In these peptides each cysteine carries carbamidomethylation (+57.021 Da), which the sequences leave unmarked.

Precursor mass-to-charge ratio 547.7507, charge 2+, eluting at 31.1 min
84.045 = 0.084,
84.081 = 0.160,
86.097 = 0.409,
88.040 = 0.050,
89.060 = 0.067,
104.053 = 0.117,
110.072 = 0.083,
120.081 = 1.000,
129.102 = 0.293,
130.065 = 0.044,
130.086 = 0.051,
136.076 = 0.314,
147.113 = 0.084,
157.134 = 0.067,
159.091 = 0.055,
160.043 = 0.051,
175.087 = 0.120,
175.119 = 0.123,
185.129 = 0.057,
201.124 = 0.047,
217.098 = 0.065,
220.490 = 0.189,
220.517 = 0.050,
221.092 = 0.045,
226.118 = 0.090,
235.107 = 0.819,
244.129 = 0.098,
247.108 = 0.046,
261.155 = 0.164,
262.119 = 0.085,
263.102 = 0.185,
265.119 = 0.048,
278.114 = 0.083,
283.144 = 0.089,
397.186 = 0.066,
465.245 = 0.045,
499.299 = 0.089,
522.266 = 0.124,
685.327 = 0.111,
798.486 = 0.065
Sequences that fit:
* DFFYGGFNK, probability 99%
Mods: none
Theoretical neutral mass: 1093.4869 Da
Precursor mass error: -0.0 ppm
Source protein: Coatomer subunit epsilon, putative (PF3D7_0808400, C0H4T1)
Neutral mass: 1093.487 Da
Peaks accounted for: 147.113 (y(1)+) | 261.155 (y(2)+) | 465.245 (y(4)+) | 522.266 (y(5)+) | 685.327 (y(6)+) | 263.102 (b(2)+) | 129.102 (y(1)-H2O+) | 130.086 (y(1)-NH3+) | 244.129 (y(2)-NH3+) | 88.040 (a(1)+) | 235.107 (a(2)+) | 221.092 (internal YG) | 262.119 (internal FN) | 278.114 (internal YGG) | 84.081 (immonium K-NH3) | 120.081 (immonium F) | 136.076 (immonium Y)

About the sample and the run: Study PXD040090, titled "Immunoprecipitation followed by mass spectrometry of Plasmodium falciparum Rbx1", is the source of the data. Derived from Plasmodium falciparum 3D7. Proteins were proteolysed with trypsin. Instrument: Q Exactive HF; fragmentation: HCD.